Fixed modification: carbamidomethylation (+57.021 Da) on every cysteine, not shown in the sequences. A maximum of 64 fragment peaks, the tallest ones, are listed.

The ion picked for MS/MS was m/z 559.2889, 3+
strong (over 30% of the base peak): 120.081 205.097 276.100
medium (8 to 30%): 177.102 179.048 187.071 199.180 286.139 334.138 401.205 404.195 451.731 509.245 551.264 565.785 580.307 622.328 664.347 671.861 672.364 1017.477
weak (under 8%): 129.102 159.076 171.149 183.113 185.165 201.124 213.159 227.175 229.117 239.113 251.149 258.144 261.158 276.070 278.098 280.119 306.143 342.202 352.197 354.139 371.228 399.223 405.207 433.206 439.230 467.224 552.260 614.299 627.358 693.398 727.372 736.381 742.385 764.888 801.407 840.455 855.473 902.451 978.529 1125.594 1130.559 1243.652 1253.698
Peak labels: imm. F (120.081) | y2 (276.100) | b2 (205.097) | b3 (334.138) | a2 (177.102) | internal-GEV (286.139) | y10(2+) (622.328) | y9(2+) (565.785) | y4 (551.264) | y3 (404.195) | internal-GE (187.071) | y8(2+) (509.245) | y5 (664.347) | y8 (1017.477) | y6(2+) (401.205) | y1 (179.048) | y7(2+) (451.731) | y11(2+)+i (672.364) | y11(2+) (671.861) | internal-LI-CO (199.180) | internal-EV-CO (201.124) | internal-IDTH (467.224) | internal-EV (229.117) | y13(2+) (764.888) | internal-TH (239.113) | internal-VL (213.159) | internal-DTH (354.139) | internal-GEVL (399.223) | y9 (1130.559) | y6 (801.407) | b4 (433.206) | internal-VL-CO (185.165) | y12(2+) (736.381) | y12-H2O(2+) (727.372) | internal-EVL (342.202) | internal-LI (227.175) | a3 (306.143) | internal-GE-CO (159.076) | internal-HL (251.149) | y7 (902.451) | internal-THL (352.197) | internal-LF (261.158) | b10 (1125.594) | y10 (1243.652)
Candidate sequences:
1) FGEVLIDTHLFKPC: 0.99
Formula: C78H118N18O21S
Calculated monoisotopic mass: 1674.8440 Da
Share of listed intensity explained: 89%
Protein match: SIN3-HDAC complex-associated factor (SINHCAF, Q9NP50)
Organism: Homo sapiens
Measured neutral mass: 1674.845 Da
Order not shown by the fragments: none

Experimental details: The sample comes from Homo sapiens. The sample: strain: K562; treatment: none (nuclear proteome); extract: nuclear extract, FASP digest; method: label-free, SAX fractionation; fraction: SAX pH 5. Fragmentation used: HCD.